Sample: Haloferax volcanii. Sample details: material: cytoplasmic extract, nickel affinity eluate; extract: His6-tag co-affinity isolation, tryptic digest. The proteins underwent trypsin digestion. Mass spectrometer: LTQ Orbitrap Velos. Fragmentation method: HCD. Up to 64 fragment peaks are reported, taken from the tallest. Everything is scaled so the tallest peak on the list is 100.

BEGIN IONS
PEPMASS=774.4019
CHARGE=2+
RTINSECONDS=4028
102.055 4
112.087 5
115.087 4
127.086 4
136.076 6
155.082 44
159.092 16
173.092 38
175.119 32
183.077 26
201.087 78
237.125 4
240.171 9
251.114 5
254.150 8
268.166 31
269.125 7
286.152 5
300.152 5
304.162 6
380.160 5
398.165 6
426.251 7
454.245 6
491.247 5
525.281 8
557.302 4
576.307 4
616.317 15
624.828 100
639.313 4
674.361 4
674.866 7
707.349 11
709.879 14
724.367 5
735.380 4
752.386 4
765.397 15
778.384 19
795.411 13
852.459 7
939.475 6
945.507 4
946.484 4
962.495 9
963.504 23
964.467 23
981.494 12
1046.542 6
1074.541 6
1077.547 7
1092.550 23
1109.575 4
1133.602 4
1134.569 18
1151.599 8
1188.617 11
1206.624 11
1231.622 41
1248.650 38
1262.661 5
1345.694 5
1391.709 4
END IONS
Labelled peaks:
y1 +R 175.119
y8 963.504
y10 +AV 1133.602
y11 +E 1262.661
y12 2+ +R 709.879
b2 +ER 286.152
b8 852.459
b10 +WA 1109.575
y8-H2O 945.507
y8-NH3 946.484
b2-NH3 269.125
b3-NH3 398.165
b10-NH3 1092.550
a1 102.055
prec-H2O 2+ 765.397
int VPG 254.150
int AVP 268.166
int PGLW 454.245
int PGLWA 525.281
R-NH3 immonium 112.087
Y immonium 136.076
W immonium 159.092
Peptide: EREAVPGLWATYR [confident]
Formula: C70H106N20O20; Matched intensity: 27%; Bond coverage: 7 of 12; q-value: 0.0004; Organism: Haloferax volcanii; Observed mass: 1546.789 Da; Order taken from the database: A4-V5, P6-L8, W9-A10, T11-Y12